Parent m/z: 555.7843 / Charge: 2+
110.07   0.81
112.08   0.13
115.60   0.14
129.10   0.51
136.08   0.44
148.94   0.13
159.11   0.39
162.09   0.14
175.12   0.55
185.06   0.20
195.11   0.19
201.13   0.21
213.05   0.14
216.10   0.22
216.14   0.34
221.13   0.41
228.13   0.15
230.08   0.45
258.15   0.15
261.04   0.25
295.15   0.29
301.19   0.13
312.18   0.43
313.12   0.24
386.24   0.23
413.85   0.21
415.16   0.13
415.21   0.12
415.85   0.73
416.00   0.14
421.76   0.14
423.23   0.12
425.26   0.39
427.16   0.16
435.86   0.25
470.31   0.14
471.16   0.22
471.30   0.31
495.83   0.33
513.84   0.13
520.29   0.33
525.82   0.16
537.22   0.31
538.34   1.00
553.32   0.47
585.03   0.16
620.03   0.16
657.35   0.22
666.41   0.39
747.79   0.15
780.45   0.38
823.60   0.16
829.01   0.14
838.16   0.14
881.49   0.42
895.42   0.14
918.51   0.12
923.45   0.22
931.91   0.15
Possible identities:
  DNTNLQIHR - 99%
Modified residues: none; Molecular formula: C45H75N17O16; Monoisotopic mass: 1109.5578 Da; Precursor mass error: -3.3 ppm; Protein's organism: Homo sapiens; Order not fixed by the main ion series: D1-N2
Annotated peaks:
110.07   0.81 = Imm-H
112.08   0.13 = n/a
115.60   0.14 = n/a
129.10   0.51 = n/a
136.08   0.44 = n/a
148.94   0.13 = n/a
159.11   0.39 = n/a
162.09   0.14 = n/a
175.12   0.55 = y1
185.06   0.20 = n/a
195.11   0.19 = n/a
201.13   0.21 = n/a
213.05   0.14 = b2-NH3
216.10   0.22 = n/a
216.14   0.34 = n/a
221.13   0.41 = n/a
228.13   0.15 = n/a
230.08   0.45 = b2
258.15   0.15 = n/a
261.04   0.25 = n/a
295.15   0.29 = y2-NH3
301.19   0.13 = n/a
312.18   0.43 = y2
313.12   0.24 = b3-H2O
386.24   0.23 = n/a
413.85   0.21 = n/a
415.16   0.13 = n/a
415.21   0.12 = n/a
415.85   0.73 = n/a
416.00   0.14 = n/a
421.76   0.14 = n/a
423.23   0.12 = n/a
425.26   0.39 = y3
427.16   0.16 = b4-H2O
435.86   0.25 = n/a
470.31   0.14 = n/a
471.16   0.22 = n/a
471.30   0.31 = n/a
495.83   0.33 = n/a
513.84   0.13 = n/a
520.29   0.33 = n/a
525.82   0.16 = n/a
537.22   0.31 = n/a
538.34   1.00 = n/a
553.32   0.47 = y4
585.03   0.16 = n/a
620.03   0.16 = n/a
657.35   0.22 = n/a
666.41   0.39 = y5
747.79   0.15 = n/a
780.45   0.38 = y6
823.60   0.16 = n/a
829.01   0.14 = n/a
838.16   0.14 = n/a
881.49   0.42 = y7
895.42   0.14 = n/a
918.51   0.12 = n/a
923.45   0.22 = n/a
931.91   0.15 = n/a

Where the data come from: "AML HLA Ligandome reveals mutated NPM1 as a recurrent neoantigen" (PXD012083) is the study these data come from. The sample is from Homo sapiens. Recorded for this sample: material: peripheral blood mononuclear cells; clinical group: acute myeloid leukemia; extract: HLA-bound peptides (immunoprecipitation). Protease: none. Note that fragmentation was by HCD.